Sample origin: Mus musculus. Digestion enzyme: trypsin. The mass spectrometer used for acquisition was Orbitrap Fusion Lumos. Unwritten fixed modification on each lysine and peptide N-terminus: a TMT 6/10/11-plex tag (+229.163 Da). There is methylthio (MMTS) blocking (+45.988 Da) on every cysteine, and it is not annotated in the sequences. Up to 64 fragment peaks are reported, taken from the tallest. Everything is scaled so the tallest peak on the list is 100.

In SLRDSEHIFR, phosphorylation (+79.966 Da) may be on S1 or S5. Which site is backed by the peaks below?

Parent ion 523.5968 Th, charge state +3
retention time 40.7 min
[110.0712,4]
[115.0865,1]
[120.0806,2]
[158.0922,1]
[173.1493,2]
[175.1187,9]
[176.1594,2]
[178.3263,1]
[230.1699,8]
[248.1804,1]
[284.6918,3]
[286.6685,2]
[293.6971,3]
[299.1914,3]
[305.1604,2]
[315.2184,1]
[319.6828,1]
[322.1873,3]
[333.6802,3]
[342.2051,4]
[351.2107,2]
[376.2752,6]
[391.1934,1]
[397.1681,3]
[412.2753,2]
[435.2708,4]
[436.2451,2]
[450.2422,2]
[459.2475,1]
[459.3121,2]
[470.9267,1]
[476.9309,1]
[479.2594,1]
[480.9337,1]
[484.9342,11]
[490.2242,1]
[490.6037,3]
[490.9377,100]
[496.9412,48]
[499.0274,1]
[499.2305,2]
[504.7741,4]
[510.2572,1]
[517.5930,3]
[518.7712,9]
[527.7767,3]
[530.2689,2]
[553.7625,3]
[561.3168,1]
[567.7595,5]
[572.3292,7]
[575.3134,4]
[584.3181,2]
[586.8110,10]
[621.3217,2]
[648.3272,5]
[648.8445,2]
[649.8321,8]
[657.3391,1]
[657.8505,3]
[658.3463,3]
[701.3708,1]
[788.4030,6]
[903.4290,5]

Evidence: y9++ at 586.8110, y6 at 788.4030 and y7 at 903.4290. Fits S1. Does not fit S5. With the modification at S1, the peptide reads S[+79.9663]LRDSEHIFR.

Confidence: 0.99
Fragment annotation: y1 at 175.1187 | y2 at 322.1873 | y3 at 435.2708 | y4 at 572.3292 | y4++ at 286.6685 | y5 at 701.3708 | y6 at 788.4030 | y7 at 903.4290 | y8++ at 530.2689 | y9++ at 586.8110 | b1 at 397.1681 | b2 at 510.2572 | b3++ at 333.6802 | b4++ at 391.1934 | b6++ at 499.2305 | b7++ at 567.7595 | y1-NH3 at 158.0922 | y2-NH3 at 305.1604 | b2-H3PO4 at 412.2753 | b3-H3PO4++ at 284.6918 | b4-H3PO4++ at 342.2051 | b6-H3PO4++ at 450.2422 | b6-H2O++ at 490.2242 | b7-H3PO4++ at 518.7712 | b8-H3PO4++ at 575.3134 | b9-H3PO4++ at 648.8445 | p-H3PO4+++ at 490.9377 | p-H2O+++ at 517.5930 | H immonium at 110.0712 | F immonium at 120.0806 | whole tag at 230.1699